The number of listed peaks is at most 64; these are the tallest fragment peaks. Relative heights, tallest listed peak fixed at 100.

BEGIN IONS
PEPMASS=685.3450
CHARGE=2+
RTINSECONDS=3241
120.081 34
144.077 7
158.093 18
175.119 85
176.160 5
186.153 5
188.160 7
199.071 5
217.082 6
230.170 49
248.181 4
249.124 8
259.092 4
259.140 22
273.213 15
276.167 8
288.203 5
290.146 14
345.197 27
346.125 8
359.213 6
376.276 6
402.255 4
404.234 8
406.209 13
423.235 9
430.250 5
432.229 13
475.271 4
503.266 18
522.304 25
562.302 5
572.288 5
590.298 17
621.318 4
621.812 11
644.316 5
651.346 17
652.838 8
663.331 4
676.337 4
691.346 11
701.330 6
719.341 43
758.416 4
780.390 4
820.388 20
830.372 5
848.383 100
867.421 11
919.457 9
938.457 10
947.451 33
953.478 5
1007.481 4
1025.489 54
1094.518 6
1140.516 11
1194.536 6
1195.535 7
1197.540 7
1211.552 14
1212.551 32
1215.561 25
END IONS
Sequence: [+229.1629]-DSASEEVFTR, 99%
Elemental formula: C55[13C]4H93N14[15N]O22
Theoretical neutral mass: 1368.6724 Da
Bonds covered: 9 of 9
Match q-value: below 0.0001
From protein: Ubiquitin-protein ligase E3C (Ube3c, Q80U95)
Residues: 415-424
Taxon: Mus musculus
Observed mass: 1368.675 Da
Peaks accounted for: [(120.081, "Imm-F"), (158.093, "y1-NH3"), (175.119, "y1"), (199.071, "int. SE-H2O"), (217.082, "int. SE"), (230.170, "intact tag"), (249.124, "int. FT"), (259.092, "int. EE"), (259.140, "y2-NH3"), (276.167, "y2"), (345.197, "b1"), (346.125, "int. SEE"), (404.234, "a2"), (406.209, "y3-NH3"), (423.235, "y3"), (432.229, "b2"), (475.271, "a3"), (503.266, "b3"), (522.304, "y4"), (562.302, "a4"), (572.288, "b4-H2O"), (590.298, "b4"), (651.346, "y5"), (676.337, "p-H2O++"), (691.346, "a5"), (701.330, "b5-H2O"), (719.341, "b5"), (780.390, "y6"), (820.388, "a6"), (830.372, "b6-H2O"), (848.383, "b6"), (867.421, "y7"), (919.457, "a7"), (938.457, "y8"), (947.451, "b7"), (1007.481, "y9-H2O"), (1025.489, "y9"), (1094.518, "b8")]

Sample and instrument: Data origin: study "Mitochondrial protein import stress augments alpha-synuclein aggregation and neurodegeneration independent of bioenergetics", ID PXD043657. Sample: Mus musculus. Experimental condition: material: spinal cord, Triton X-100 insoluble fraction; extract: 0.5% Triton X-100 insoluble fraction. The protease used was trypsin. Measured on Orbitrap Fusion Lumos.